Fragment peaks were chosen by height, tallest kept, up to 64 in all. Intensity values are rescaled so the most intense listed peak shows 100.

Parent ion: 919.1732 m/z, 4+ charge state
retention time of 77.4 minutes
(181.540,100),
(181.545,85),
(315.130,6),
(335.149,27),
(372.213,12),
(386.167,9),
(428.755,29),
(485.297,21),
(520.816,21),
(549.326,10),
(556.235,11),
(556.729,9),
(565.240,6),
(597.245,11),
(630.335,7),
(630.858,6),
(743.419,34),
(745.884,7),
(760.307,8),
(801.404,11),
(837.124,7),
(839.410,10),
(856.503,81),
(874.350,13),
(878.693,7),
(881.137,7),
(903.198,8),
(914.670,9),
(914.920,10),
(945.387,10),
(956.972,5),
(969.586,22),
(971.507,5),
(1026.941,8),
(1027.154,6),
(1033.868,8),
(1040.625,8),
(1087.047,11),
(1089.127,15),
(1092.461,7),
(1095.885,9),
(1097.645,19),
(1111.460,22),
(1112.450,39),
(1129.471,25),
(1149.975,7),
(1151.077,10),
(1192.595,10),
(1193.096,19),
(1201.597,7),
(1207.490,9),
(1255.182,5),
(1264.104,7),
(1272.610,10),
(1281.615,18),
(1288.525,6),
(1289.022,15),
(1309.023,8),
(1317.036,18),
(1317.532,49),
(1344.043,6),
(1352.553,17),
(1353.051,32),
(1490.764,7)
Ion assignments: none made
Proposed peptide: unknown
Neutral mass: 3672.664 Da

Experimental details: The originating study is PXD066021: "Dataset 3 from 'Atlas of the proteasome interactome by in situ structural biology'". Origin (species): Homo sapiens. Experimental condition: strain: HCT116; material: cells; genotype: RPN11 biotin-TEV tagged knock-in; treatment: in situ SDA UV crosslinking. The protein sample was treated with trypsin for digestion. Instrument = Orbitrap Eclipse.